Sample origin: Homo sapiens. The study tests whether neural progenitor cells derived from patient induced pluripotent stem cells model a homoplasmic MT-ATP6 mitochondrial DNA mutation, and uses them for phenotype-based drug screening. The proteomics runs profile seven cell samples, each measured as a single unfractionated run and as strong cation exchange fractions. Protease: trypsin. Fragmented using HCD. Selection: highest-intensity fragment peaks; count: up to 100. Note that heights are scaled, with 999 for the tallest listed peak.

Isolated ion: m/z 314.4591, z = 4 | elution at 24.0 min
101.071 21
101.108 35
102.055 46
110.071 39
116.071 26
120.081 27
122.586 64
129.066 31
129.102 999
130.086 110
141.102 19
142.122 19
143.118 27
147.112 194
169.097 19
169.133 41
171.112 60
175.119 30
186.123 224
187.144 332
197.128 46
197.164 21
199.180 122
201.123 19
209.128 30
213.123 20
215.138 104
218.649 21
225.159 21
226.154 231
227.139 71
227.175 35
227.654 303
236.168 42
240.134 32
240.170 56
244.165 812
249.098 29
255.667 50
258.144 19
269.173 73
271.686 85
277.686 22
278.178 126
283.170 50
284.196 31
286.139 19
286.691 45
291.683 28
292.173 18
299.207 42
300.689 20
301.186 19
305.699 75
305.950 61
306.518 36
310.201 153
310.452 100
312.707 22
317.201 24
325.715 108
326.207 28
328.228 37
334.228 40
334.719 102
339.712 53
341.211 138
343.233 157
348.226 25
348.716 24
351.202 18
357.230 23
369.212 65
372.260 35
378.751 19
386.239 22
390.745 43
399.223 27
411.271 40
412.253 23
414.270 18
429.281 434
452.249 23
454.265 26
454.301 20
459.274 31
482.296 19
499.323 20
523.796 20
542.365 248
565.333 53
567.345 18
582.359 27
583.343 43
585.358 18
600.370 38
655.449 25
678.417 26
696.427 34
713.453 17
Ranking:
- KKELTLLGKPK, 99%
Modified residues: none | Formula: C58H107N15O15 | Monoisotopic mass: 1253.8071 Da | Precursor mass error: +0.1 ppm | Organism: Homo sapiens
Peak labels: y1 147.112, y2 244.165, y2++ 122.586, y3 372.260, y4 429.281, y5 542.365, y5++ 271.686, y6 655.449, y6++ 328.228, y7++ 378.751, b2++ 129.102, b3 386.239, b4 499.323, b5 600.370, b5++ 300.689, b6 713.453, b6++ 357.230, y1-NH3 130.086, y2-H2O 226.154, y2-NH3 227.139, y4-H2O 411.271, y4-NH3 412.253, b2-NH3 240.170, b3-NH3 369.212, b4-NH3 482.296, b5-H2O 582.359, b5-NH3 583.343, b5-H2O++ 291.683, b5-NH3++ 292.173, b6-NH3 696.427, b6-H2O++ 348.226, b6-NH3++ 348.716, a1 101.108, p-NH3++++ 310.201, int(LG-CO) 143.118, int(LG) 171.112, int(GK) 186.123, int(LT-CO) 187.144, int(LT-H2O) 197.128, int(LL-CO) 199.180, int(LT) 215.138, int(LL) 227.175, int(KE-H2O) 240.134, int(KE) 258.144, int(LLG) 284.196, int(LGK) 299.207, imm E 102.055, p-NH3++++ 13C 310.452